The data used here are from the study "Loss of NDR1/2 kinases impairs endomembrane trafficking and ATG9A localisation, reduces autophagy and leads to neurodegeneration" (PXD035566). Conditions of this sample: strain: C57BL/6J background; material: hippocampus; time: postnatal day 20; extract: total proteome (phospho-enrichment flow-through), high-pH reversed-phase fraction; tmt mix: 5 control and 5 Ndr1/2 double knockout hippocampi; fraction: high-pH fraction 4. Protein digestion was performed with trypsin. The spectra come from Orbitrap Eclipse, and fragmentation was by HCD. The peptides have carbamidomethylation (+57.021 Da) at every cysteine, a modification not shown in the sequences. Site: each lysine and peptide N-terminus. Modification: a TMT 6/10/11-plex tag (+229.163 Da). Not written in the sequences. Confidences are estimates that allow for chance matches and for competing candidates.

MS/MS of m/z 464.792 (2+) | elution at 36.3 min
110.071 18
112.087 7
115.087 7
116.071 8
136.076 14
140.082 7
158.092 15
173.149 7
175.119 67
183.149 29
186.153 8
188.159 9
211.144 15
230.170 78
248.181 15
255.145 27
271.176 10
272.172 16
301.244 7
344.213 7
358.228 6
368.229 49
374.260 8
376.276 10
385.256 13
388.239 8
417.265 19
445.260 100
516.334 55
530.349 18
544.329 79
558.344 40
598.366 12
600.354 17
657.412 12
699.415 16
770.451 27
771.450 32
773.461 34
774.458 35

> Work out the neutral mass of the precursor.
A neutral mass of 927.569 Da follows from (m/z − 1.00728) × 2.

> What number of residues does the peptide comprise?
Peptide length = 7 residues.

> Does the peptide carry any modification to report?
No reportable modification.

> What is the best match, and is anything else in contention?
  TGGVPIR - fairly confident

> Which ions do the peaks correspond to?
175.12 y1 +R, 385.26 y3 +PI, 271.18 y5²⁺ +GV, 598.37 y6 +G, 388.24 b2 +TG, 445.26 b3 +G, 544.33 b4 +V, 158.09 y1-NH3, 368.23 y3-NH3, 417.27 a3, 516.33 a4, 112.09 Imm-R-NH3, 230.17 whole tag

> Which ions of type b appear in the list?
b2, b3 and b4.